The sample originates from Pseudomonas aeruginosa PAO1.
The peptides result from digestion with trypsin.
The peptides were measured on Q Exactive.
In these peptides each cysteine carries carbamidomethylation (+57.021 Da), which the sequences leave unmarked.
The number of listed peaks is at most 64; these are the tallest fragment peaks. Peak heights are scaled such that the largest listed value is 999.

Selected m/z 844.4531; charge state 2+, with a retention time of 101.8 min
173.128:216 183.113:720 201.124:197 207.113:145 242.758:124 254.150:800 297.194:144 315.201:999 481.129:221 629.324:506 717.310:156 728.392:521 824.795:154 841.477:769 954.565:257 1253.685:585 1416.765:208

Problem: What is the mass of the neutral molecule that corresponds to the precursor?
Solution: The m/z less the proton mass (1.00728), all multiplied by 2, is 1686.892 Da.

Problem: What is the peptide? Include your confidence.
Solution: VTAYGNQLIVNAEPAK
Confidence: 99%

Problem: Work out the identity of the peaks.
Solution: a2 173.128; b2-H2O 183.113; b2 201.124; b3-H2O 254.150; y3-H2O 297.194; y3 315.201; y6 629.324; b7-NH3 717.310; y7 728.392; y8 841.477; y9 954.565; y12 1253.685; y13 1416.765

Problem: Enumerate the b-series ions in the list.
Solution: b2.

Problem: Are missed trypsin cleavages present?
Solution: The peptide contains none.

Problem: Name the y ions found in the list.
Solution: y3, y6, y7, y8, y9, y12 and y13.

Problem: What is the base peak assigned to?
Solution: The peak at m/z 315.201 is assigned to y3, which represents the last 3 residues (PAK), charge 1+.